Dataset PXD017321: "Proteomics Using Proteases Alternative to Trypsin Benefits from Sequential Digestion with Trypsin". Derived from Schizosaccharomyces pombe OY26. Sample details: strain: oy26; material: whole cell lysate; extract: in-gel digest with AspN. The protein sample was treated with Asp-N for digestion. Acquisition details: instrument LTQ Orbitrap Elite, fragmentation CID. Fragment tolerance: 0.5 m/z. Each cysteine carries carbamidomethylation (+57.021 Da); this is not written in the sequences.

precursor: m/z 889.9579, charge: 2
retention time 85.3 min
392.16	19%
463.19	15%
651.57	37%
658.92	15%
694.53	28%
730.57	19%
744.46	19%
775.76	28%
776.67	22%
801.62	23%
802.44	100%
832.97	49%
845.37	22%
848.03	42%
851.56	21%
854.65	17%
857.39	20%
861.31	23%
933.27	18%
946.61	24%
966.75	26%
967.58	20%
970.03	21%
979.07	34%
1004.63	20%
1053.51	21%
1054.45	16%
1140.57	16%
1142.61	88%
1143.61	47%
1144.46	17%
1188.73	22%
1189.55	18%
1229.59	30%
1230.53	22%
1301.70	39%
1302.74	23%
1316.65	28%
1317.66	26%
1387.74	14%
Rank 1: DLYASSPVARKIWDSA
Confidence: 99%
Could also be: -
Chemical formula: C80H123N21O25
Error: +0.8 ppm
Bonds covered: 9 of 15
Protein match: Fatty acid synthase subunit beta (fas1, Q9UUG0)
Order not fixed by the main ion series: D1-Y3, P7-V8, A9-K11, D14-S15
Ions assigned: {"392.16": "b3", "463.19": "b4", "651.57": "b12^2+", "658.92": "y12^2+", "694.53": "y13^2+", "744.46": "b13^2+", "845.37": "b15^2+", "857.39": "y7-H2O", "946.61": "y8", "1142.61": "y10", "1143.61": "y10 13C", "1188.73": "b11", "1189.55": "b11 13C", "1229.59": "y11", "1230.53": "y11 13C", "1301.70": "b12", "1302.74": "b12 13C", "1316.65": "y12", "1317.66": "y12 13C", "1387.74": "y13"}